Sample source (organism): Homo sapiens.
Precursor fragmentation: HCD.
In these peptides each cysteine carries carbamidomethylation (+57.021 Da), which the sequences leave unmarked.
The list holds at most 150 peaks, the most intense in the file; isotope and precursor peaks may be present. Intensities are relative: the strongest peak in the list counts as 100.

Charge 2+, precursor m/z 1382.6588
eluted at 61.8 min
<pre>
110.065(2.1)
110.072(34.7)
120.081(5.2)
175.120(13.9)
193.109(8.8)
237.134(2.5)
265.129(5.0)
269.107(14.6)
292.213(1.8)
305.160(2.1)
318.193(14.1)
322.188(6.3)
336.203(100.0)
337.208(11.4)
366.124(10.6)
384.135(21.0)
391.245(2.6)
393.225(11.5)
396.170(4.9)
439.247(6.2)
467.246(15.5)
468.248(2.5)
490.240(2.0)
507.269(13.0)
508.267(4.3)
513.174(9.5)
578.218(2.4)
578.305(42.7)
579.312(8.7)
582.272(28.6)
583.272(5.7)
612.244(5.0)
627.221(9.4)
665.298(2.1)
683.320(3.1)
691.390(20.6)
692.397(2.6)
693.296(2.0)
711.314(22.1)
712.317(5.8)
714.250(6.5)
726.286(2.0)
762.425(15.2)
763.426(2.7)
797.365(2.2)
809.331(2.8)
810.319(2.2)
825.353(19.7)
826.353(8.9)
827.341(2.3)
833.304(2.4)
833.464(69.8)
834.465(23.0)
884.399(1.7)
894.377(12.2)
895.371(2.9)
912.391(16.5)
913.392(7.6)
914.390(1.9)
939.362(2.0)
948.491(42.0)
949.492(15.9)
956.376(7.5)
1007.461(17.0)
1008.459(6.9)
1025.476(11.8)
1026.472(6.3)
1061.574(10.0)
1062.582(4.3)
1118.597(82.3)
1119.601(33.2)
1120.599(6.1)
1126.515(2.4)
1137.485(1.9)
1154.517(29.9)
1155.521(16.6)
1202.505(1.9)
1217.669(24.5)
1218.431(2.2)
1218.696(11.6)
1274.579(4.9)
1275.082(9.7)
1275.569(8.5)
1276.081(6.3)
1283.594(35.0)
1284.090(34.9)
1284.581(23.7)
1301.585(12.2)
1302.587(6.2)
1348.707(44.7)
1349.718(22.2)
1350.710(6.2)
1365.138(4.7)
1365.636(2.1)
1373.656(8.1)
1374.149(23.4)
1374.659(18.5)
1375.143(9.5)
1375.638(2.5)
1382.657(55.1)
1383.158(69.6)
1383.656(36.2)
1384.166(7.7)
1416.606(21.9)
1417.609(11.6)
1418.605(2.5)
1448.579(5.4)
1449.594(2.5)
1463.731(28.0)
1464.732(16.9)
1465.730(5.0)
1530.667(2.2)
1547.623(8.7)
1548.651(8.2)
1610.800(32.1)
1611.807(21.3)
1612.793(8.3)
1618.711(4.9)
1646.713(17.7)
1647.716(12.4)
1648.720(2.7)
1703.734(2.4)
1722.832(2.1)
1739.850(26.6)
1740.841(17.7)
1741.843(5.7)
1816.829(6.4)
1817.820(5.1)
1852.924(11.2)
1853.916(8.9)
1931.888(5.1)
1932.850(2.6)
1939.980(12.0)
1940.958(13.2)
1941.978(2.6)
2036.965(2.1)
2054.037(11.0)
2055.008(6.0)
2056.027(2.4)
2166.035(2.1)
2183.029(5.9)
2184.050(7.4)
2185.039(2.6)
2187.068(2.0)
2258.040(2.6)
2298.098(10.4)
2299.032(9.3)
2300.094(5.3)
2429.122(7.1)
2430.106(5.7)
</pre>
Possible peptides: {"VVHMDENSLEFDMVGIDAAIANAFR": 0.99}
Modifications: none
Monoisotopic mass: 2763.2996 Da
Explained intensity: 87%
Cleavages seen: 23 of 24
Neutral mass: 2763.303 Da
Stretches of unproven order: none
Ions assigned: 175.120: y1 +R, 322.188: y2 +F, 393.225: y3 +A, 507.269: y4 +N, 578.305: y5 +A, 691.390: y6 +I, 762.425: y7 +A, 833.464: y8 +A, 948.491: y9 +D, 1061.574: y10 +I, 1118.597: y11 +G, 1217.669: y12 +V, 1348.707: y13 +M, 1463.731: y14 +D, 1610.800: y15 +F, 1739.850: y16 +E, 1852.924: y17 +L, 1939.980: y18 +S, 2183.029: y20 +EN, 2298.098: y21 +D, 2429.122: y22 +M, 1283.594: y23(2+) +H, 336.203: b3 +VVH, 467.246: b4 +M, 582.272: b5 +D, 711.314: b6 +E, 825.353: b7 +N, 912.391: b8 +S, 1025.476: b9 +L, 1154.517: b10 +E, 1301.585: b11 +F, 1416.606: b12 +D, 1646.713: b14 +MV, 1703.734: b15 +G, 1816.829: b16 +I, 2258.040: b21, 305.160: y2-NH3, 490.240: y4-NH3, 1722.832: y16-NH3, 2036.965: y19-NH3, 2166.035: y20-NH3, 1274.579: y23-H2O(2+), 1275.082: y23-NH3(2+), 318.193: b3-H2O, 693.296: b6-H2O, 894.377: b8-H2O, 1007.461: b9-H2O, 1137.485: b10-NH3, 439.247: a4, 683.320: a6, 797.365: a7, 884.399: a8, 1126.515: a10, 1373.656: parent-H2O(2+), 1374.149: parent-NH3(2+), 1382.657: parent(2+), 237.134: internal-VH, 269.107: internal-HM, 384.135: internal-HMD, 513.174: internal-HMDE, 110.072: imm H, 120.081: imm F, 337.208: b3+i, 468.248: b4+i, 579.312: y5+i, 583.272: b5+i, 692.397: y6+i, 712.317: b6+i, 763.426: y7+i, 826.353: b7+i, 834.465: y8+i, 913.392: b8+i, 914.390: b8+2i, 949.492: y9+i, 1008.459: b9-H2O+i, 1026.472: b9+i, 1062.582: y10+i, 1119.601: y11+i, 1120.599: y11+2i, 1155.521: b10+i, 1284.090: y23(2+)+i, 1284.581: y23(2+)+2i, 1302.587: b11+i, 1349.718: y13+i, 1374.659: parent-NH3(2+)+i, 1383.158: parent(2+)+i, 1383.656: parent(2+)+2i, 1384.166: parent(2+)+3i, 1417.609: b12+i, 1418.605: b12+2i, 1464.732: y14+i, 1465.730: y14+2i, 1611.807: y15+i, 1647.716: b14+i, 1648.720: b14+2i, 1740.841: y16+i, 1741.843: y16+2i, 1817.820: b16+i, 1853.916: y17+i, 2184.050: y20+i, 2185.039: y20+2i, 2430.106: y22+i